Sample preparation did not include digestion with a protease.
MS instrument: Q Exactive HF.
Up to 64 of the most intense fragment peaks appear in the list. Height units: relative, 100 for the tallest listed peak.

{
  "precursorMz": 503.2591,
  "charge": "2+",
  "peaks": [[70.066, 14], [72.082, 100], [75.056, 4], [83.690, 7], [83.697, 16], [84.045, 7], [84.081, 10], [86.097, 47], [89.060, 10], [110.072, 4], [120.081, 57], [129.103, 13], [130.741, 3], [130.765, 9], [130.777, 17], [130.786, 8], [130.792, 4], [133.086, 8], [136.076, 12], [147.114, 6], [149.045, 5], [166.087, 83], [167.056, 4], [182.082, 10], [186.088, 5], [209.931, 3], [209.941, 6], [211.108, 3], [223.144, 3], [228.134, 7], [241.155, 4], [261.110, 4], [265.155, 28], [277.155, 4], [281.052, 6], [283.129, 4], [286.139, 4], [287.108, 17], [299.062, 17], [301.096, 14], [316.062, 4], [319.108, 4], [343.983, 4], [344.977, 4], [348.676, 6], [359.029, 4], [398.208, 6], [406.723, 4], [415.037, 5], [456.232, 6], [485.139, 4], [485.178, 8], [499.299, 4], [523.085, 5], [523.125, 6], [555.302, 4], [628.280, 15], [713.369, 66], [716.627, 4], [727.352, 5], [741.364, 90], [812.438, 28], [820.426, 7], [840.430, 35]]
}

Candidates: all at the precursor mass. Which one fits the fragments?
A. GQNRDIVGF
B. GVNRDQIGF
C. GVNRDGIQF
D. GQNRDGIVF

D fits best. b and y ions matched to peaks: 5 for A, 2 for B, 2 for C and 8 for D.

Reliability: 99%
Labelled peaks: 72.082: imm. V, 84.045: imm. Q-17, 86.097: imm. L/I, 120.081: imm. F, 166.087: y(1), 186.088: b(2), 265.155: y(2), 286.139: DGI internal, 456.232: b(4), 628.280: b(6), 713.369: a(7), 741.364: b(7), 812.438: a(8), 820.426: y(7), 840.430: b(8)